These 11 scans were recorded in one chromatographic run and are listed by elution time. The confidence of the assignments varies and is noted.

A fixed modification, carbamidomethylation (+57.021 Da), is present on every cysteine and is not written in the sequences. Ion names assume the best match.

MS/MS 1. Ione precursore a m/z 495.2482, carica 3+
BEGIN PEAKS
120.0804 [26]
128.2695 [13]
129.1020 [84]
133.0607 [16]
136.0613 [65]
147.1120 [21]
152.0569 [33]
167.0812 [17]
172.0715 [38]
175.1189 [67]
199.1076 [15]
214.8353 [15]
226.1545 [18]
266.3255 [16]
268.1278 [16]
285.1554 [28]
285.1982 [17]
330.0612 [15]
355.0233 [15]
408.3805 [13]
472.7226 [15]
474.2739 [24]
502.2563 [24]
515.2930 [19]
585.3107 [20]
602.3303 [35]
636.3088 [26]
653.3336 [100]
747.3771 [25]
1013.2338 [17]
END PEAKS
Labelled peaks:
* 147.1120 = y1 +K
* 515.2930 = y4 +PDR
* 226.1545 = b2 +KP
* 474.2739 = b4 +TF
* 602.3303 = b5 +Q
* 129.1020 = y1-18
* 585.3107 = b5-17
* 120.0804 = Imm-F
Match: KPTFQLSS(+79.97)PDRK [55%]; alternatively KPTFQLS(+79.97)SPDRK [30%]
Taxon: Mus musculus

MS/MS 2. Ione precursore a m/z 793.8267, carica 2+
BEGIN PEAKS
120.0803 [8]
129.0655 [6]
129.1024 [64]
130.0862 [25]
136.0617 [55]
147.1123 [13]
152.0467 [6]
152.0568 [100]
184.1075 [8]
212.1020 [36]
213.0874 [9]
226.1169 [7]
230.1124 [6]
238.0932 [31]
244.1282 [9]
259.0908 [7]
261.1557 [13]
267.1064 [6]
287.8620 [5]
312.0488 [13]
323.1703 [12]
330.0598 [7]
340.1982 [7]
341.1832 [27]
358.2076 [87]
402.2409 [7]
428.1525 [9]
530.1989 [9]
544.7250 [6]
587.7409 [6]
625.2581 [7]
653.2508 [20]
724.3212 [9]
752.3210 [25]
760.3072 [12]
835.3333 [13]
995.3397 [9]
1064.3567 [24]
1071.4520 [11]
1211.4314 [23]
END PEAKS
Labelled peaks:
* 147.1123 = y1 +K
* 261.1557 = y2 +N
* 358.2076 = y3 +P
* 835.3333 = y6 +Y(+79.97)SF
* 1071.4520 = y8 +HV
* 129.0655 = b2 +AG
* 653.2508 = b6
* 752.3210 = b7 +V
* 995.3397 = b8 +Y(+79.97)
* 129.1024 = y1-18
* 130.0862 = y1-17
* 244.1282 = y2-17
* 340.1982 = y3-18
* 341.1832 = y3-17
* 1064.3567 = b9-18
* 1211.4314 = b10-18
* 230.1124 = a3
* 625.2581 = a6
* 724.3212 = a7
* 184.1075 = int PN-28
* 212.1020 = int PN
* 259.0908 = int EE
* 267.1064 = int EH
* 120.0803 = Imm-F
Match: AGEEEHVY(+79.97)SFPNK [95%]
Molecular formula: C67H96N17O26P
Theoretical neutral mass: 1585.6450 Da
Taxon: Mus musculus
Order taken from the database: A1-G2, S9-F10

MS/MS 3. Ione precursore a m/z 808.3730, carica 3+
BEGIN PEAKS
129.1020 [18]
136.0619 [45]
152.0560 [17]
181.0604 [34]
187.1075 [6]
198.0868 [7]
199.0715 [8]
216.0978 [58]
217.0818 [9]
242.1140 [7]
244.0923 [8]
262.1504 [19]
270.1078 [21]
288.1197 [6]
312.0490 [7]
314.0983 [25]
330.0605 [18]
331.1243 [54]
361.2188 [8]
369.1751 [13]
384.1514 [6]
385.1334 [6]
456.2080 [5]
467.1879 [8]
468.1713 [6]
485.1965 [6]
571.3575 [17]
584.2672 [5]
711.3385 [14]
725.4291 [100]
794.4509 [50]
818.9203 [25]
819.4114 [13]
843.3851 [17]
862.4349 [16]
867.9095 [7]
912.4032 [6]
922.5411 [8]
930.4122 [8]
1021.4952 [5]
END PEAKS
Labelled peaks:
* 262.1504 = y2 +SR
* 361.2188 = y3 +V
* 571.3575 = y5 +PI
* 725.4291 = y7 +PG
* 867.9095 = y16^2+
* 216.0978 = b2 +SQ
* 331.1243 = b3 +D
* 843.3851 = b9
* 930.4122 = b10 +S
* 794.4509 = y8-98
* 922.5411 = y9-98
* 818.9203 = y16-98^2+
* 862.4349 = y17-98^2+
* 198.0868 = b2-18
* 199.0715 = b2-17
* 314.0983 = b3-17
* 384.1514 = b4-18
* 385.1334 = b4-17
* 485.1965 = b5-18
* 584.2672 = b6-18
* 912.4032 = b10-18
* 187.1075 = int VS
* 217.0818 = int SE
* 242.1140 = int SPG
* 244.0923 = int QD
* 270.1078 = int DAT-18
* 288.1197 = int DAT
Match: SQDATVSPGSEQSEKS(+79.97)PGPIVSR [99%]
Molecular formula: C96H160N29O42P
Theoretical neutral mass: 2422.1013 Da
Taxon: Mus musculus
Order taken from the database: S1-Q2, A4-S7, P8-G9, E11-S16, P17-G18, P19-I20, S22-R23

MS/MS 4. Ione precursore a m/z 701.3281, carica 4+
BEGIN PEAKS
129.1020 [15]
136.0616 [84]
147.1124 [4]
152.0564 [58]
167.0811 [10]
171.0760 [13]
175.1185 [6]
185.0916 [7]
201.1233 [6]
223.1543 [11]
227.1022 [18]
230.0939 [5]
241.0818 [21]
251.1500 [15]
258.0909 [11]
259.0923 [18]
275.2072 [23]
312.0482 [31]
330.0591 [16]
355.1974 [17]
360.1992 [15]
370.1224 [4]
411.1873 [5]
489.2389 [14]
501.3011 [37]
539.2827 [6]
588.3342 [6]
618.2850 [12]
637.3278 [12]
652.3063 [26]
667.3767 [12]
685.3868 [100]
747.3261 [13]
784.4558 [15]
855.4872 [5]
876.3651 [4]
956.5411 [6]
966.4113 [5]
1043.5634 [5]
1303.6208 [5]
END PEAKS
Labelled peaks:
* 147.1124 = y1 +K
* 275.2072 = y2 +K
* 501.3011 = y4 +PE
* 588.3342 = y5 +S
* 685.3868 = y6 +P
* 784.4558 = y7 +V
* 855.4872 = y8 +A
* 956.5411 = y9 +T
* 1043.5634 = y10 +S
* 251.1500 = b2 +HI
* 637.3278 = b5 +KEE
* 129.1020 = y1-18
* 667.3767 = y6-18
* 1303.6208 = b11-98
* 652.3063 = b11-98^2+
* 223.1543 = a2
* 167.0811 = int PS-18
* 185.0916 = int PS
* 227.1022 = int EP
* 230.0939 = int PC-28
* 241.0818 = int EE-18
* 258.0909 = int PC
* 259.0923 = int EE
* 355.1974 = int PEK
* 411.1873 = int PSPE
* 539.2827 = int PSPEK
Match: HIKEEPLS(+79.97)EEEPCTSTAVPSPEKK [95%]
Molecular formula: C116H189N30O46PS
Theoretical neutral mass: 2801.2831 Da
Taxon: Mus musculus
Order taken from the database: H1-I2, K3-E5, P6-T14, P21-E22

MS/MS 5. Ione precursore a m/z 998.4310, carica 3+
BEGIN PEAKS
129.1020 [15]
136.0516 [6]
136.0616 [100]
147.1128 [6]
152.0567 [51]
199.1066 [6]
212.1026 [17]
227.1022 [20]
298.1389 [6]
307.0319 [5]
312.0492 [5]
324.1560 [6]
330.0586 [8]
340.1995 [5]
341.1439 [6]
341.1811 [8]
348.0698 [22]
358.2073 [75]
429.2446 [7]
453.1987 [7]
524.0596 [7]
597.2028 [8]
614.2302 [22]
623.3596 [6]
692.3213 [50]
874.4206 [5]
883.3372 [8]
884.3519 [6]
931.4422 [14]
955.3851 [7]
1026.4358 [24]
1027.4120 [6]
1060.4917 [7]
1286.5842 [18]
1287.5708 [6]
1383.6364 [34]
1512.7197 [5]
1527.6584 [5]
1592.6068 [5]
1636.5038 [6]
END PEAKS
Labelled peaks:
* 147.1128 = y1 +K
* 358.2073 = y3 +PN
* 429.2446 = y4 +A
* 874.4206 = y9
* 931.4422 = y10 +G
* 1060.4917 = y11 +E
* 1286.5842 = y13 +PE
* 1383.6364 = y14 +P
* 692.3213 = y14^2+
* 614.2302 = b5
* 883.3372 = b8 +PGD
* 129.1020 = y1-18
* 340.1995 = y3-18
* 341.1811 = y3-17
* 597.2028 = b5-17
* 199.1066 = int PE-28
* 212.1026 = int NP
* 227.1022 = int PE
* 298.1389 = int PEA
* 324.1560 = int PPE
* 341.1439 = int PGDA
* 453.1987 = int PPEE
Match: KGS(+79.97)FNPGDASGPEAAGSPPEEGGTSEAAPNK [90%]
Molecular formula: C121H186N35O52P
Theoretical neutral mass: 2992.2724 Da
Taxon: Mus musculus
Order taken from the database: K1-N5, P6-D8, A9-S17, P19-E20, G23-A27, P29-N30

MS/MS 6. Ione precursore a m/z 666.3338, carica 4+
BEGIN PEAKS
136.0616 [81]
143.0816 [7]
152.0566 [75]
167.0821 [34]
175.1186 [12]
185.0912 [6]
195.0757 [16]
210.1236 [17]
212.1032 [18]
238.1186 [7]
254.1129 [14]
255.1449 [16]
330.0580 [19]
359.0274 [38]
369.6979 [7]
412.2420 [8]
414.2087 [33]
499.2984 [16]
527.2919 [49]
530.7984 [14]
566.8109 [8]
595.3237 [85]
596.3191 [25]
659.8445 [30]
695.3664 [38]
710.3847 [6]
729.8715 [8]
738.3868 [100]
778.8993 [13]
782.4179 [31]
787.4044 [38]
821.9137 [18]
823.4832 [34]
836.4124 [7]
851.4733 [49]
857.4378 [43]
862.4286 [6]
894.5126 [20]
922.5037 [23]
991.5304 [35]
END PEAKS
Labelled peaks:
* 175.1186 = y1 +R
* 782.4179 = y8
* 566.8109 = y11^2+ +PPR
* 595.3237 = y12^2+ +G
* 659.8445 = y13^2+ +E
* 695.3664 = y14^2+ +A
* 787.4044 = y16^2+ +PS
* 143.0816 = b2 +AA
* 414.2087 = b4 +DR
* 527.2919 = b5 +L
* 738.3868 = b7 +PN
* 369.6979 = b7^2+
* 851.4733 = b8 +L
* 922.5037 = b9 +A
* 255.1449 = y2-17
* 729.8715 = y15-18^2+
* 778.8993 = y16-17^2+
* 821.9137 = y17-98^2+
* 857.4378 = y18-98^2+
* 991.5304 = b10-98
* 499.2984 = a5
* 894.5126 = a9
* 167.0821 = int PS-18
* 185.0912 = int PS
* 212.1032 = int PN
Match: AADRLPNLAS(+79.97)PSAEGPPRPSPGTAPR [95%]
Molecular formula: C110H181N36O39P
Theoretical neutral mass: 2661.3024 Da
Taxon: Mus musculus
Order taken from the database: D3-R4, P6-N7, P11-S12, P16-R18, P19-P25

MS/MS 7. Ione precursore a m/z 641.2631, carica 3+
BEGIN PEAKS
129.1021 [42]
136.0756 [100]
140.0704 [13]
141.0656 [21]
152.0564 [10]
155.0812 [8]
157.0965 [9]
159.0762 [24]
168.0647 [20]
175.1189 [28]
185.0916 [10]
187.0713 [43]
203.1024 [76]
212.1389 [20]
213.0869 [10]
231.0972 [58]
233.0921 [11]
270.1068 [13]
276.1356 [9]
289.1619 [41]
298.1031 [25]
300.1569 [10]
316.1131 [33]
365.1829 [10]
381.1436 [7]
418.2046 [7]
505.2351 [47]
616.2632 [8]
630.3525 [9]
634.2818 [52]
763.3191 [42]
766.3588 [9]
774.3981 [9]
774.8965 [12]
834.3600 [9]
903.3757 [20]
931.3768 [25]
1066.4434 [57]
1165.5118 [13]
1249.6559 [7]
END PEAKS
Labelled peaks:
* 175.1189 = y1 +R
* 289.1619 = y2 +N
* 418.2046 = y3 +E
* 505.2351 = y4 +S
* 634.2818 = y5 +E
* 763.3191 = y6 +E
* 834.3600 = y7 +A
* 231.0972 = b2 +TE
* 616.2632 = y5-18
* 903.3757 = y8-98
* 1066.4434 = y9-98
* 1165.5118 = y10-98
* 213.0869 = b2-18
* 203.1024 = a2
* 159.0762 = int EG-28
* 187.0713 = int EG
* 298.1031 = int EEG-18
* 300.1569 = int GEI
* 316.1131 = int EEG
* 136.0756 = Imm-Y
Match: TEEGEIVYS(+79.97)AEESENR [99%]
Molecular formula: C75H117N20O37P
Theoretical neutral mass: 1920.7626 Da
Taxon: Mus musculus
Order taken from the database: T1-E2, E3-S9

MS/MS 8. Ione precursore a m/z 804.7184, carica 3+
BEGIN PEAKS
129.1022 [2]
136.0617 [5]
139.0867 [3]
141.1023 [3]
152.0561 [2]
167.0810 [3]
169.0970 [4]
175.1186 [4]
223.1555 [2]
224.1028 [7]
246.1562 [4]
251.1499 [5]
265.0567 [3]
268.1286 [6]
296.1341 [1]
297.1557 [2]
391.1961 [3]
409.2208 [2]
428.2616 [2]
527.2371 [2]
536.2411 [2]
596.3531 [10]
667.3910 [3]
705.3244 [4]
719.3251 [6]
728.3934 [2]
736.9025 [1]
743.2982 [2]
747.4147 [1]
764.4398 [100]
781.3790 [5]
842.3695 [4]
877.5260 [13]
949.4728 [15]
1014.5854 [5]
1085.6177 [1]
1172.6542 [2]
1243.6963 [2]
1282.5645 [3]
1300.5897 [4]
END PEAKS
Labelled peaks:
* 175.1186 = y1 +R
* 428.2616 = y4 +PVG
* 596.3531 = y6 +PA
* 667.3910 = y7 +A
* 764.4398 = y8 +P
* 877.5260 = y9 +L
* 1014.5854 = y10 +H
* 1085.6177 = y11 +A
* 1172.6542 = y12 +S
* 1243.6963 = y13 +A
* 736.9025 = y15^2+ +QT
* 265.0567 = b2 +S(+79.97)P
* 747.4147 = y8-17
* 728.3934 = y15-17^2+
* 167.0810 = b2-98
* 268.1286 = b3-98
* 743.2982 = b7-98
* 842.3695 = b8-98
* 1300.5897 = b13-98
* 719.3251 = b14-98^2+
* 141.1023 = int PA-28
* 169.0970 = int PA
* 223.1555 = int HL-28
* 251.1499 = int HL
* 296.1341 = int SAH
* 409.2208 = int SAHL
Match: S(+79.97)PTM(+15.99)EQAVQTASAHLPAPAPVGR [98%]
Molecular formula: C99H163N30O36PS
Theoretical neutral mass: 2411.1305 Da
Taxon: Mus musculus
Order taken from the database: S1-P2, T3-V8, Q9-T10, P18-A19, P20-G22

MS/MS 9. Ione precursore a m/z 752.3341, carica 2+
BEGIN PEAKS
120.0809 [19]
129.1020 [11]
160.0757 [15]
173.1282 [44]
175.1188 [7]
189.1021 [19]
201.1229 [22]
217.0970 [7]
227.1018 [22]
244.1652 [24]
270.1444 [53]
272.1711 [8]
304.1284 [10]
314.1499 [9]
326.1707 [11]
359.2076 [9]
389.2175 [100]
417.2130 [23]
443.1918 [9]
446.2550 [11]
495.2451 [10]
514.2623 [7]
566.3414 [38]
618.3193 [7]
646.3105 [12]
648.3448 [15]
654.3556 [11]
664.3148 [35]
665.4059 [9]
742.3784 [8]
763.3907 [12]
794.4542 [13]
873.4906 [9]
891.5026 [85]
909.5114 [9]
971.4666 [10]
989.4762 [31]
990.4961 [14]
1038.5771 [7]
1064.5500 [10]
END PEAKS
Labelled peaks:
* 244.1652 = y2 +PK
* 664.3148 = y5 +PRS(+79.97)
* 763.3907 = y6 +V
* 989.4762 = y8 +PE
* 495.2451 = y8^2+
* 201.1229 = b2 +SI
* 129.1020 = y1-18
* 566.3414 = y5-98
* 646.3105 = y5-18
* 665.4059 = y6-98
* 794.4542 = y7-98
* 891.5026 = y8-98
* 971.4666 = y8-18
* 446.2550 = y8-98^2+
* 1038.5771 = y9-98
* 270.1444 = b3-98
* 417.2130 = b4-98
* 514.2623 = b5-98
* 742.3784 = b7-98
* 173.1282 = a2
* 227.1018 = int PE
* 326.1707 = int PEV
* 120.0809 = Imm-F
Match: SIS(+79.97)FPEVPRS(+79.97)PK [95%]
Molecular formula: C61H100N16O24P2
Theoretical neutral mass: 1502.6572 Da
Taxon: Mus musculus
Order taken from the database: S1-I2, S3-F4, P5-E6, P8-S10, P11-K12

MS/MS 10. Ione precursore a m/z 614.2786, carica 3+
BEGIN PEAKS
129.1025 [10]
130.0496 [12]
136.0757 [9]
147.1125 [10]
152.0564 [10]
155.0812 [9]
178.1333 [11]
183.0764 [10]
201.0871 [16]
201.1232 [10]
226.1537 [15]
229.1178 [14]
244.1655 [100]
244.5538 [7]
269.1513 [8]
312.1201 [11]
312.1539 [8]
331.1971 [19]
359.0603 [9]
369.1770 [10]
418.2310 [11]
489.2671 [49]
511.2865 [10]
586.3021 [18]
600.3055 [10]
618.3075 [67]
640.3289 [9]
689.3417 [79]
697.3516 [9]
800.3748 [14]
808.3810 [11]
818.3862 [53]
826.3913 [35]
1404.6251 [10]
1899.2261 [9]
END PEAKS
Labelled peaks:
* 147.1125 = y1 +K
* 244.1655 = y2 +P
* 331.1971 = y3 +S
* 418.2310 = y4 +S
* 489.2671 = y5 +A
* 618.3075 = y6 +E
* 689.3417 = y7 +A
* 818.3862 = y8 +E
* 129.1025 = y1-18
* 226.1537 = y2-18
* 800.3748 = y8-18
* 511.2865 = b6-98
* 640.3289 = b7-98
* 697.3516 = b8-98
* 826.3913 = b9-98
* 183.0764 = int EA-18
* 201.0871 = int EA
* 201.1232 = int SL
* 229.1178 = int EV
Match: ASLGS(+79.97)LEGEVEAEASSPK [60%]; alternatively AS(+79.97)LGSLEGEVEAEASSPK [40%]
Taxon: Mus musculus

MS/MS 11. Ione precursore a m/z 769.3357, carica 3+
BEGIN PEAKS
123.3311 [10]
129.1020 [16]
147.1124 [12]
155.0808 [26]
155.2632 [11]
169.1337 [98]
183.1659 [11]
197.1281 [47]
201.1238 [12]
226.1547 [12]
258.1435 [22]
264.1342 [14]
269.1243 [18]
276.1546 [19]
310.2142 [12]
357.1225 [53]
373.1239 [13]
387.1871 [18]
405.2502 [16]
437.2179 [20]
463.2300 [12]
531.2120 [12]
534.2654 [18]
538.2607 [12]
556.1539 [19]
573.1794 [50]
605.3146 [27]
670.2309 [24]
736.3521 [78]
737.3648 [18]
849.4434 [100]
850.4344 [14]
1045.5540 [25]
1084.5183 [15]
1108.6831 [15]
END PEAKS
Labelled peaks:
* 147.1124 = y1 +K
* 276.1546 = y2 +E
* 605.3146 = y5 +SLE
* 736.3521 = y6 +M
* 849.4434 = y7 +I
* 1045.5540 = y9 +PV
* 357.1225 = b3 +(-17.03)-QMN
* 129.1020 = y1-18
* 258.1435 = y2-18
* 387.1871 = y3-18
* 573.1794 = b5-98
* 670.2309 = b6-98
* 155.0808 = int PG
* 169.1337 = int PV-28
* 197.1281 = int PV
* 201.1238 = int SL
* 269.1243 = int PGN
* 310.2142 = int PVI
* 463.2300 = int PPPGN
* 534.2654 = int PPPGNA
Match: (-17.03)-QMNM(+15.99)S(+79.97)PPPGNAGPVIMSLEEK [75%]; alternatively (-17.03)-QM(+15.99)NMS(+79.97)PPPGNAGPVIMSLEEK [10%]

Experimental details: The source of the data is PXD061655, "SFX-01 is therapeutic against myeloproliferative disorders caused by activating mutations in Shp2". Organism(s): Mus musculus. Conditions of this sample: material: CD11b+ myeloid bone marrow cells; genotype: Ptpn11 D61G heterozygous; time: 2 h; medium: serum-free medium; extract: TiO2-enriched phosphopeptides. Peptides were produced with trypsin as the protease. MS used: Q Exactive.